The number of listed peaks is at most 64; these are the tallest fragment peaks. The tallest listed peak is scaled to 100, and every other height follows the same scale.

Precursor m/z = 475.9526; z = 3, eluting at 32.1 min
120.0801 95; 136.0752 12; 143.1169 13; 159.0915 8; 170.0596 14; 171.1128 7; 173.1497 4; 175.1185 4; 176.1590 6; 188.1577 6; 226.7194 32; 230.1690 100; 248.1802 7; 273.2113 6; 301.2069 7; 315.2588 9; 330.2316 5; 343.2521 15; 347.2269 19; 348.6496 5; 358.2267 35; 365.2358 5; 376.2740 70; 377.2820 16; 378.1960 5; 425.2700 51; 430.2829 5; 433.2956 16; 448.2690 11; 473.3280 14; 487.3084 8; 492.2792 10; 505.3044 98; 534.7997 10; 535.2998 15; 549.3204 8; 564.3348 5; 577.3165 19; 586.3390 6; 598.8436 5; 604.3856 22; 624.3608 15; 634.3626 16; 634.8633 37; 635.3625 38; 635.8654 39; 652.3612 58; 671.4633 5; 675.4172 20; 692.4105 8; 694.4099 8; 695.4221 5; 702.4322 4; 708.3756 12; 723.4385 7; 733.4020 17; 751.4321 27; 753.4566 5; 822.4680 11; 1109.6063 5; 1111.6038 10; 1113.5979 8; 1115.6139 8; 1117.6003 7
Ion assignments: 230.1690 is intact tag, 120.0801 is F immonium, 376.2740 is y1, 652.3612 is b3, 358.2267 is b1, 751.4321 is b4, 604.3856 is y3, 675.4172 is y4, 377.2820 is y1 isotope, 624.3608 is a3, 143.1169 is internal VA-CO, 822.4680 is b5, 487.3084 is y2-H2O, 723.4385 is a4, 171.1128 is internal VA, 330.2316 is a1
Putative IDs: {"(+229.16)-QFFVAVEK(+229.16)": "99%"}
PTMs: a TMT 6/10/11-plex tag on the N-terminus and a TMT 6/10/11-plex tag on K8
Intensity explained: 43%
Bonds covered: 5 of 7
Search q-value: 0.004
Measured neutral mass: 1424.836 Da
Residues the ladder does not order: V6-E7

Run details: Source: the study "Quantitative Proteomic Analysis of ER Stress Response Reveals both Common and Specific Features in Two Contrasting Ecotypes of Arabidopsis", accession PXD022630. Species sampled: Arabidopsis thaliana. The sample: material: whole seedlings. Peptides were generated by digestion with trypsin. Which instrument and fragmentation? Q Exactive and HCD.